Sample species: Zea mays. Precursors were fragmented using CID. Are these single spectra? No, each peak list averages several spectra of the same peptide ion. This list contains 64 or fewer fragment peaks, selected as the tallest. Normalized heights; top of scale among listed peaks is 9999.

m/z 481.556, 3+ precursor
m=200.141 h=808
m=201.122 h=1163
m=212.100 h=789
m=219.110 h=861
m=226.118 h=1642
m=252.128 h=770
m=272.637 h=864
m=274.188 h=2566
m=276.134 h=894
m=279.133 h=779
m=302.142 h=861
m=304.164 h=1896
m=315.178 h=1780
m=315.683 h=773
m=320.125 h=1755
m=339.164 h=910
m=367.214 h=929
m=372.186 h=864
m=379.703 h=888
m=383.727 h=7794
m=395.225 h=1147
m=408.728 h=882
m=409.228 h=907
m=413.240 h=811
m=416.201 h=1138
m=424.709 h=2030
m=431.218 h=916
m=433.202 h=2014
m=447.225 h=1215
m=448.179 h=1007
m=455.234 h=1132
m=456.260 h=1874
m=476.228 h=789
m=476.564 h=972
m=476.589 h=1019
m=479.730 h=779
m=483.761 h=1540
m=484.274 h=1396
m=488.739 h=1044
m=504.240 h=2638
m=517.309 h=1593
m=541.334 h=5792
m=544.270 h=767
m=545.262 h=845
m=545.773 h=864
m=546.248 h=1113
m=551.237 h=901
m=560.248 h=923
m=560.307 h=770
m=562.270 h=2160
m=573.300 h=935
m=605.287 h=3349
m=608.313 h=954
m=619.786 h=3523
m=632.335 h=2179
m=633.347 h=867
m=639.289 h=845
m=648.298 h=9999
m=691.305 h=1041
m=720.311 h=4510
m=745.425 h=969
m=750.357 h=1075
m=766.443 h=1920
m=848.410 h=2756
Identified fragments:
y11^2	648.298
y6	720.311
y10^2	619.786
y5	605.287
y7	848.410
y4	504.240
y9^2	562.270
y7^2	424.709
y3	433.202
y2	304.164
b3	320.125
y7-NH3^2	416.201
y8^2	488.739
internal-GDFQ	448.179
internal-QKD	372.186
y11-H2O^2	639.289
y8-H2O^2	479.730
Peptide call: FGDFQKDTAEER
P(correct): 99%
Modified residues: none | Theoretical neutral mass: 1441.6474 Da | Share of listed intensity explained: 40% | Cleavages seen: 10 of 11 | From protein: Transketolase, chloroplastic (Q7SIC9) | Residues: 404-415 | Species: Zea mays